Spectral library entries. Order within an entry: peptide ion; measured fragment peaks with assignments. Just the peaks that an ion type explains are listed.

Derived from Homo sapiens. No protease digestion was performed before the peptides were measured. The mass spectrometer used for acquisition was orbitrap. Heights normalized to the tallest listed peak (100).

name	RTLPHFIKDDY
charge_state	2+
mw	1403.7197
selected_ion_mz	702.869
m/z, RelativeIntensity %, Annotation
110.072, 11, immonium H
112.087, 2, immonium R-17
120.081, 21, immonium F
136.076, 12, immonium Y
182.082, 7, y1
203.066, 2, DD-28 internal
231.061, 4, DD internal
233.165, 3, FI-28 internal
235.120, 5, PH internal
242.186, 9, IK internal
244.130, 6, KD internal
258.156, 3, b2
261.159, 2, FI internal
297.107, 2, y2
343.246, 10, a3
357.214, 2, IKD internal
359.157, 15, KDD internal
371.241, 26, b3
382.187, 3, PHF internal
468.294, 7, b4
472.240, 6, IKDD internal
495.270, 3, LPHF internal
504.280, 4, FIKD internal
522.222, 3, y4-18
540.230, 61, y4
577.358, 13, a5
588.326, 4, b5-17
605.351, 99, b5
623.365, 1, PHFIK internal
653.315, 16, y5
694.362, 3, prec-17^2+
724.427, 33, a6
735.393, 3, b6-17
752.420, 100, b6
800.385, 10, y6
837.510, 62, a7
848.481, 3, b7-17
865.505, 77, b7
937.447, 3, y7
993.599, 19, b8
1016.482, 2, y8-18
1034.489, 14, y8
1090.619, 18, b9-18
1108.634, 30, b9
1223.654, 44, b10
1404.728, 74, prec
$$$$
How sure: secure, 99%

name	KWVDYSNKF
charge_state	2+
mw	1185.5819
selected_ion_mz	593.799
m/z, RelativeIntensity %, Annotation
84.081, 100, immonium K-17
101.108, 10, a1
120.081, 35, immonium F
136.075, 41, immonium Y
159.091, 16, immonium W
166.086, 7, y1
294.180, 10, y2
298.154, 17, b2-17
401.180, 4, WVD internal
408.224, 4, y3
414.248, 10, b3
495.258, 6, y4
529.279, 9, b4
641.285, 3, y5-17
658.318, 10, y5
692.345, 5, b5
756.318, 4, y6-17
773.346, 12, y6
779.377, 3, b6
855.385, 12, y7-17
872.402, 18, y7
1058.490, 10, y8
1186.582, 22, prec
$$$$
How sure: secure, 99%

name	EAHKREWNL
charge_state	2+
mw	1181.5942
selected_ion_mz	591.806
m/z, RelativeIntensity %, Annotation
84.044, 10, immonium E-18
84.081, 82, immonium K-17
86.097, 55, immonium L/I
102.055, 4, a1
110.072, 100, immonium H
132.102, 3, y1
159.091, 9, immonium W
173.092, 15, a2
209.103, 5, AH internal
228.135, 4, y2-18
229.119, 11, y2-17
246.145, 11, y2
266.162, 7, HK internal
320.136, 24, b3-18
338.148, 20, b3
448.232, 5, b4-18
460.235, 3, b7-18^2+
518.765, 6, y8-17^2+
583.300, 12, prec-17^2+
622.347, 4, b5
717.371, 33, y5
751.378, 6, b6
828.429, 6, y6-17
845.467, 77, y6
937.462, 5, b7
982.519, 58, y7
1034.490, 41, b8-17
1051.497, 34, b8
1182.597, 83, prec
$$$$
How sure: secure, 99%

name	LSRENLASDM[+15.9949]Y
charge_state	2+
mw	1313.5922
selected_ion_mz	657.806
m/z, RelativeIntensity %, Annotation
136.076, 57, immonium Y
173.129, 2, a2
182.082, 12, y1
203.065, 2, SD internal
256.092, 4, ASD-18 internal
263.070, 23, DM[+15.9949] internal
265.119, 16, y2-64
274.103, 3, ASD internal
311.105, 3, y2-18
329.117, 39, y2
332.090, 3, SDM[+15.9949]-18 internal
350.101, 21, SDM[+15.9949] internal
357.223, 3, b3
380.146, 9, y3-64
392.723, 2, b7^2+
421.139, 3, ASDM[+15.9949] internal
444.142, 8, y3
467.176, 5, y4-64
486.264, 2, b4
513.163, 2, y4-18
531.174, 2, y4
583.282, 3, b5-17
600.313, 20, b5
685.401, 24, a6
713.394, 44, b6
756.440, 31, a7
767.420, 3, b7-17
784.433, 74, b7
853.453, 4, b8-18
871.473, 16, b8
968.483, 9, b9-18
969.466, 3, b9-17
986.496, 100, b9
1133.523, 7, b10
$$$$
How sure: secure, 99%